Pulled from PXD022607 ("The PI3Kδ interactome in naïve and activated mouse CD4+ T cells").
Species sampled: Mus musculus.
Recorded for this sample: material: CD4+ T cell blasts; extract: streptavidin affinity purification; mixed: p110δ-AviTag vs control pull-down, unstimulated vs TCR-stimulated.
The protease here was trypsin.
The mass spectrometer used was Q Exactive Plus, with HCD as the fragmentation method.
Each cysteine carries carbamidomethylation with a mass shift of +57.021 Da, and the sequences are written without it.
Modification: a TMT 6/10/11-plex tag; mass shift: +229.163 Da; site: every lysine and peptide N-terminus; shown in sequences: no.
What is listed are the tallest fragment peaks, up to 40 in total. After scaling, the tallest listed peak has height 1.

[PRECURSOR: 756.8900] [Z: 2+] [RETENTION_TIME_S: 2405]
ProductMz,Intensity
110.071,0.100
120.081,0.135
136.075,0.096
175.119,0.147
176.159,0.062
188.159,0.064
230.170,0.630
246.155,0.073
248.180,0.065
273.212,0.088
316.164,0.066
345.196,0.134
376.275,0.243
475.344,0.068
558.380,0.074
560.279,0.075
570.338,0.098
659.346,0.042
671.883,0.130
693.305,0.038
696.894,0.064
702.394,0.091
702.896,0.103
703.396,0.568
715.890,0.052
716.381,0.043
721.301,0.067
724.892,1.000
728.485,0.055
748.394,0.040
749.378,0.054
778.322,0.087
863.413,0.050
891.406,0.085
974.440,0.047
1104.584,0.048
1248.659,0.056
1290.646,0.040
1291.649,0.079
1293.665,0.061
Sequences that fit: {"DSCEGLM[Oxidation]VK": "good, 90%"}
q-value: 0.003
Organism: Mus musculus
Measured neutral mass: 1511.765 Da
Ions assigned:
230.170,tag ion
345.196,b1
376.275,y1
475.344,y2
558.380,y3-CH4SO
693.305,a4
721.301,b4
724.892,prec-CH4SO++
728.485,y5-CH4SO
778.322,b5
863.413,a6
891.406,b6
974.440,b7-CH4SO
1104.584,y8-CH4SO